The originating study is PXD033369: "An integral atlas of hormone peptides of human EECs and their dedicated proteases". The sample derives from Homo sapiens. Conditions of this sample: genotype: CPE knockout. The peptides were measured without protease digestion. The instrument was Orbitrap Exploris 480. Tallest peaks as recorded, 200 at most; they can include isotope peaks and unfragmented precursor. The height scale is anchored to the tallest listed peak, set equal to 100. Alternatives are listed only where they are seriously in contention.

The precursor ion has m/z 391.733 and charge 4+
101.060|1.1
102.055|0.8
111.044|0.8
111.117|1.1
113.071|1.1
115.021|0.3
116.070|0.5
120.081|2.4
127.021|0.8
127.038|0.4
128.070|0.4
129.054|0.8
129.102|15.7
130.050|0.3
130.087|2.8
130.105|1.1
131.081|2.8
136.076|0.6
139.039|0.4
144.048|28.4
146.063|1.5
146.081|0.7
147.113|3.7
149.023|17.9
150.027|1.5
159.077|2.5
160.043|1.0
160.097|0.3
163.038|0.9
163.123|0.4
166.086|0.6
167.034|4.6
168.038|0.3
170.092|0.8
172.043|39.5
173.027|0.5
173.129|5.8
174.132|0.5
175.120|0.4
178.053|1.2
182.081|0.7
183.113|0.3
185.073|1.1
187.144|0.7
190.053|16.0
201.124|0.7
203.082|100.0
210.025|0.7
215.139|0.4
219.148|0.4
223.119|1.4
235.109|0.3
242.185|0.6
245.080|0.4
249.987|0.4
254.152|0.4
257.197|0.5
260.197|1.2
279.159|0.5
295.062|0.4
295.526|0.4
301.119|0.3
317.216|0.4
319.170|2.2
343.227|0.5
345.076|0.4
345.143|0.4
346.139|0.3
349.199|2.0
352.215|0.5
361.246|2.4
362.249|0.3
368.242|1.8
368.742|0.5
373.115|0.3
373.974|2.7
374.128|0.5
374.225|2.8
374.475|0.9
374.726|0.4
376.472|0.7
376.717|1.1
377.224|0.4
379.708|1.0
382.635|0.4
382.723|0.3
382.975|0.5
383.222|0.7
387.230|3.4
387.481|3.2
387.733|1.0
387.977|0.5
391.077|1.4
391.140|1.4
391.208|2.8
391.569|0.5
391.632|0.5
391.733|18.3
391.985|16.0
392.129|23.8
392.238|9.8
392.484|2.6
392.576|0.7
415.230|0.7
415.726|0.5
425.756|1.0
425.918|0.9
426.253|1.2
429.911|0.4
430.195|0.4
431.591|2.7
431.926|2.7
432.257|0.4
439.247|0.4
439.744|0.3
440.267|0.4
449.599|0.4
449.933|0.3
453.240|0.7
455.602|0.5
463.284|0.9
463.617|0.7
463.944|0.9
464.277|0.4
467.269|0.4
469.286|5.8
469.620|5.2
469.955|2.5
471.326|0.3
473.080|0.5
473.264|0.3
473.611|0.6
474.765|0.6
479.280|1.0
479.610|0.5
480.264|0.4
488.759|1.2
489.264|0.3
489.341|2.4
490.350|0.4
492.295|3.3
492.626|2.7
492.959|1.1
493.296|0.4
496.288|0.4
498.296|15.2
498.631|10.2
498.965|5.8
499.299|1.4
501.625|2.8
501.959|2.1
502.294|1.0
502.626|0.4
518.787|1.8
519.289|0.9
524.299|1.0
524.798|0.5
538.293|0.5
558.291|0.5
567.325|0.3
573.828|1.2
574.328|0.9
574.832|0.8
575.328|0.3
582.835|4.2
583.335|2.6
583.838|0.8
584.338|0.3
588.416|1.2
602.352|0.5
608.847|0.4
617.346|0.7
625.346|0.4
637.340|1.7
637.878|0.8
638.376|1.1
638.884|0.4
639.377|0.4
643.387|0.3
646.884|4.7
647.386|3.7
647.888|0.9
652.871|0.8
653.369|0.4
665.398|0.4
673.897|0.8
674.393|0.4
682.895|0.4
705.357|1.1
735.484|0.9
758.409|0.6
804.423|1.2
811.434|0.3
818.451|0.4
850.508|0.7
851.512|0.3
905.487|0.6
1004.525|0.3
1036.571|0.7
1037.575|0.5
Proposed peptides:
* ASIKKGEDFVKTLK (prob. 99%)
Modified residues: none; Formula: C71H122N18O21; Calculated mass: 1562.9032 Da; Intensity explained: 36%; Backbone bonds with an ion: 12 of 13; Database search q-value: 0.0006; Species: Homo sapiens; Order not shown by the fragments: G6-E7
Labelled peaks: parent⁴⁺ at 391.73 | parent⁴⁺ 13C at 391.99 | y1-H2O at 129.10 | y13³⁺ at 498.30 | y13³⁺ 13C at 498.63 | parent⁴⁺ 13C2 at 392.24 | y12³⁺ at 469.29 | y13³⁺ 13C2 at 498.97 | y12³⁺ 13C at 469.62 | y11²⁺ at 646.88 | y10²⁺ at 582.84 | y11²⁺ 13C at 647.39 | y1 at 147.11 | parent-H2O⁴⁺ at 387.23 | parent-NH3⁴⁺ at 387.48 | y13⁴⁺ 13C at 374.23 | y1-NH3 at 130.09 | a2 at 131.08 | y11³⁺ at 431.59 | y11³⁺ 13C at 431.93 | y13⁴⁺ at 373.97 | y10²⁺ 13C at 583.34 | b2 at 159.08 | y12³⁺ 13C2 at 469.96 | y3 at 361.25 | imm(F) at 120.08 | y4 at 489.34 | b7-NH3²⁺ at 349.20 | y9²⁺ at 518.79 | y6²⁺ at 368.24 | y13³⁺ 13C3 at 499.30 | y2 at 260.20 | y10-H2O²⁺ at 573.83 | b9²⁺ at 488.76 | y1-H2O 13C at 130.11 | y11-NH3²⁺ at 638.38 | y7²⁺ at 425.76 | parent-NH3⁴⁺ 13C at 387.73 | y6 at 735.48 | y13⁴⁺ 13C2 at 374.48 | y11²⁺ 13C2 at 647.89 | y10-H2O²⁺ 13C at 574.33 | y9²⁺ 13C at 519.29 | imm(E) at 102.06 | y10-H2O²⁺ 13C2 at 574.83 | b12²⁺ at 652.87 | y10²⁺ 13C2 at 583.84 | y11-H2O²⁺ at 637.88 | y7 at 850.51 | y9 at 1036.57 | b8²⁺ at 415.23 | y2-H2O at 242.19 | y12⁴⁺ at 352.22 | y9 13C at 1037.58 | y6²⁺ 13C at 368.74 | b10²⁺ at 538.29 | y13⁴⁺ 13C3 at 374.73 | y11³⁺ 13C2 at 432.26 | b3-H2O at 254.15 | int KGED at 430.20 | b12²⁺ 13C at 653.37 | b9²⁺ 13C at 489.26 | y7 13C at 851.51 | y4-H2O at 471.33 | y10²⁺ 13C3 at 584.34 | b8-H2O at 811.43 | y3 13C at 362.25